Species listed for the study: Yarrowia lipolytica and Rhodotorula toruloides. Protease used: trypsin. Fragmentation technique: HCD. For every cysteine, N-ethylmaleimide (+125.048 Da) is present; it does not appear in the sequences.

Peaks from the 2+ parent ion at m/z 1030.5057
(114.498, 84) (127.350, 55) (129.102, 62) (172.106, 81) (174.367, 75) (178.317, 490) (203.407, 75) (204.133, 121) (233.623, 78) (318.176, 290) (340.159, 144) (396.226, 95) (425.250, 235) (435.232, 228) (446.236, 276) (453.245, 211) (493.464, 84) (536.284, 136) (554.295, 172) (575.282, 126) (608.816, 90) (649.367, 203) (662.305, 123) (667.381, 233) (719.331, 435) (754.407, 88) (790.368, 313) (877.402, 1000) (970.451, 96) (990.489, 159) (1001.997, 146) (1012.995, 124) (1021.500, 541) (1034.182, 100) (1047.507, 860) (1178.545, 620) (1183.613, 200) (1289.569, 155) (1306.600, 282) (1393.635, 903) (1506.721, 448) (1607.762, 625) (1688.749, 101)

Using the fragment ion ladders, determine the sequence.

The precursor, m/z 1030.5057 with charge state 2+, has neutral mass 2058.997 Da.

y ions in order from the C-terminus, measured from water plus a proton (19.018):
y2 204.133: +185.115 = perhaps G + K (order unknown)
y(n) 318.176: +114.043 = possibly N, or G + G
y(n) 446.236: +128.060 = perhaps Q, or A + G (order unknown)
y(n) 575.282: +129.046 = E
y(n) 662.305: +87.023 = S
y(n) 719.331: +57.026 = G
y(n) 790.368: +71.037 = A
y(n) 877.402: +87.034 = S
y(n) 990.489: +113.087 = L/I
y(n) 1047.507: +57.018 = G
y(n) 1178.545: +131.038 = M
y(n) 1306.600: +128.055 = Q
y(n) 1393.635: +87.035 = S
y(n) 1506.721: +113.086 = L/I
y(n) 1607.762: +101.041 = T
Last y -> MH+ (whole peptide): 452.24 = an open gap

The b-ion series, read from the N-terminus, with a start of 1.007 (one proton):
b(n) 340.159: +339.152 = an open gap
b(n) 453.245: +113.086 = L/I
b(n) 554.295: +101.050 = T
b(n) 667.381: +113.086 = L/I
b(n) 754.407: +87.026 = S
b(n) 1183.613: +429.206 = an open gap

Partial sequence: <gap 339.152>LTLSQMGLSAGSE<gap 128.060><gap 114.043><gap 185.115>. Leu and Ile weigh the same, so both are written L.

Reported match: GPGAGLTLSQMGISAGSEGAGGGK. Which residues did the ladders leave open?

GPGAG accounts for the 339.152 gap (calc. 339.154).
GA accounts for the 128.060 gap (calc. 128.059).
GG accounts for the 114.043 gap (calc. 114.043).
GK accounts for the 185.115 gap (calc. 185.116).
Peptide mass: 2059.000 Da (calculated).

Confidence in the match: very strong
Fragment matches: y2 +GK = 204.133; y4 +GG = 318.176; y6 +GA = 446.236; y7 +E = 575.282; y8 +S = 662.305; y9 +G = 719.331; y10 +A = 790.368; y11 +S = 877.402; y12 +I = 990.489; y13 +G = 1047.507; y14 +M = 1178.545; y15 +Q = 1306.600; y16 +S = 1393.635; y17 +L = 1506.721; y18 +T = 1607.762; y23 2+ = 1001.997; b5 = 340.159; b6 +L = 453.245; b7 +T = 554.295; b8 +L = 667.381; b9 +S = 754.407; b13 = 1183.613; y1-H2O = 129.102; y15-NH3 = 1289.569; b6-H2O = 435.232; b7-H2O = 536.284; b8-H2O = 649.367; a6 = 425.250; precursor-H2O 2+ = 1021.500; PGAGL internal = 396.226